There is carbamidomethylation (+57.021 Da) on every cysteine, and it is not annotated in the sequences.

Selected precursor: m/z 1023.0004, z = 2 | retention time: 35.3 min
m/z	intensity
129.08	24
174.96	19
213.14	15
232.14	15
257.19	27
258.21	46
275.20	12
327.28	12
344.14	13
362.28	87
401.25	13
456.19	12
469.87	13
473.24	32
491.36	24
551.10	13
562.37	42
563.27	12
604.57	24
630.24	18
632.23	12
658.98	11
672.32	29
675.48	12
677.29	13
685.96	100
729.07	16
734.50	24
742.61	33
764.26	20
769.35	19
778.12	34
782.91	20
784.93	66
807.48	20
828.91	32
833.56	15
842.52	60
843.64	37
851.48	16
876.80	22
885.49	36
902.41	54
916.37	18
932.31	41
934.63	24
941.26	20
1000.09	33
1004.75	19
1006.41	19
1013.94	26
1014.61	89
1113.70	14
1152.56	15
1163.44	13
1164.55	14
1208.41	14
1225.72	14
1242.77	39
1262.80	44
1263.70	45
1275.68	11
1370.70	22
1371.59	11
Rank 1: YAIEHRDEVEQIAESQK - almost certain, 99%
Mods: none; Theoretical neutral mass: 2043.9861 Da; Mass error: +0.0 ppm; Backbone bonds with an ion: 10 of 16; Residues the ladder does not order: Y1-E4, H5-R6, E8-V9, Q16-K17
Annotation: 129.08: y1-18; 257.19: y2-18; 258.21: y2-17; 275.20: y2; 362.28: y3; 491.36: y4; 562.37: y5; 563.27: y5 13C; 675.48: y6; 685.96: b11^2; 742.61: b12^2; 778.12: b13^2; 784.93: y13^2; 842.52: b14^2; 885.49: b7; 1013.94: prec-18^2; 1113.70: b9; 1225.72: b10-17; 1242.77: b10; 1275.68: y11; 1370.70: b11; 1371.59: b11 13C

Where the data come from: Sample organism: Mycolicibacterium smegmatis. Conditions of this sample: material: whole cells; medium: Middlebrook 7H9; time: mid-exponential phase (OD600 0.8); genotype: wild type. The peptides come from proteins digested with trypsin. Note that the instrument was Orbitrap Fusion. Expect fragment mass errors of up to 0.5 m/z.